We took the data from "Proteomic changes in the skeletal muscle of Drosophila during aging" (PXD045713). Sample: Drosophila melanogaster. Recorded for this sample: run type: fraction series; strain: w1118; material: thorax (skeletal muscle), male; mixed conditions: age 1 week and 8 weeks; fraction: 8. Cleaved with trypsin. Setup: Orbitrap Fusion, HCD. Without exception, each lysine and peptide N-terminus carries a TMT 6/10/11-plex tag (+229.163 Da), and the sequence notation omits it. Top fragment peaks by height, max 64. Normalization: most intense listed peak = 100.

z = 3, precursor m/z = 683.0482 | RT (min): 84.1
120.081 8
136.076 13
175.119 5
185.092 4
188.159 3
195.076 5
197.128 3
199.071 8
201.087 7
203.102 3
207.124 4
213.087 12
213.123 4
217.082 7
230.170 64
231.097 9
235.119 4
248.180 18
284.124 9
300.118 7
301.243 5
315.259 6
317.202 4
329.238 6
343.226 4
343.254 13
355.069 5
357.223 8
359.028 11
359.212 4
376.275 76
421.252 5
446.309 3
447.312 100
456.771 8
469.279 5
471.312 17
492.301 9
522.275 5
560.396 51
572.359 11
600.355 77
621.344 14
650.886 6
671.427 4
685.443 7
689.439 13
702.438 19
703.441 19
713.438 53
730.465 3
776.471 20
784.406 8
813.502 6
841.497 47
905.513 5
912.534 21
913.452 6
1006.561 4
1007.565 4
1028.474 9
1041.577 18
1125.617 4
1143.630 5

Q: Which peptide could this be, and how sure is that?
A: LQEIQAETESELAK
Certainty: 0.99

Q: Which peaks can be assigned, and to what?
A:
376.275 → y1 +K
447.312 → y2 +A
560.396 → y3 +L
689.439 → y4 +E
776.471 → y5 +S
905.513 → y6 +E
1006.561 → y7 +T
343.254 → b1 +L
471.312 → b2 +Q
600.355 → b3 +E
713.438 → b4 +I
841.497 → b5 +Q
912.534 → b6 +A
1041.577 → b7 +E
671.427 → y4-H2O
315.259 → a1
572.359 → a3
685.443 → a4
813.502 → a5
199.071 → int(ES-H2O)
201.087 → int(AE)
203.102 → int(ET-CO)
213.087 → int(ET-H2O)
217.082 → int(ES)
231.097 → int(ET)
230.170 → cleaved tag
1007.565 → y7 isotope